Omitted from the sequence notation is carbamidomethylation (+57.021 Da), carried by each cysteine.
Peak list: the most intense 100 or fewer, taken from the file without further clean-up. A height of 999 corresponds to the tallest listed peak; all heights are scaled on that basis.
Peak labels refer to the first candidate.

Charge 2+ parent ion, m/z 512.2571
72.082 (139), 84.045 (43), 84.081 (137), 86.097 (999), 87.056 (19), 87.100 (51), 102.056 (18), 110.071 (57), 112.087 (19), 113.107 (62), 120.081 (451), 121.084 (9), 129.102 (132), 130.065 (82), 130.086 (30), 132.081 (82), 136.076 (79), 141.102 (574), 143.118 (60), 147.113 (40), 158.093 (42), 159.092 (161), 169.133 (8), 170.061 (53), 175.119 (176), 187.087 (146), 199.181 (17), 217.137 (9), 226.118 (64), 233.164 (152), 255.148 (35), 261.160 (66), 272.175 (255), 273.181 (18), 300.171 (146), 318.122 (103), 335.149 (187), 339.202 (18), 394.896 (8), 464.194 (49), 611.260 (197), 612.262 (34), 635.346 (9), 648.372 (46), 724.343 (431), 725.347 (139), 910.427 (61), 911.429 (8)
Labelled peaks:
mz,ion
175.12,y1 +R
335.15,y2 +C
464.19,y3 +E
611.26,y4 +F
724.34,y5 +L
910.43,y6 +W
300.17,b2 +LW
158.09,y1-NH3
318.12,y2-NH3
272.18,a2
233.16,LF-CO internal
261.16,LF internal
84.05,Imm-E-H2O
86.10,Imm-L/I
102.06,Imm-E
112.09,Imm-R-NH3
120.08,Imm-F
159.09,Imm-W
87.10,Imm-L/I isotope
121.08,Imm-F isotope
273.18,a2 isotope
612.26,y4 isotope
725.35,y5 isotope
911.43,y6 isotope
Top candidate: LWLFECR, very high
Modifications: only the fixed ones
Molecular formula: C48H70N12O11S
Monoisotopic mass: 1022.5008 Da
Mass error: -1.1 ppm
Explained intensity: 67%
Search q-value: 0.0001
From protein: Protein VASCULATURE COMPLEXITY AND CONNECTIVITY (VCC, Q9ZV57)
Position in protein: 39-45
Observed mass: 1022.500 Da
Order taken from the database: none

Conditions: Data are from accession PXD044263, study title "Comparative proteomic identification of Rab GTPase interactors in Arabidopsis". The sample originates from Arabidopsis thaliana. The sample: strain: Col-0; material: roots; treatment: naphthyl acetic acid; dose: 5 µM; time: 3 days after treatment (17 days growth); medium: 0.3x Murashige and Skoog, 1% sucrose, liquid; extract: anti-GFP co-immunoprecipitation of crosslinked microsomes. The sample was digested using trypsin. MS used: Q Exactive.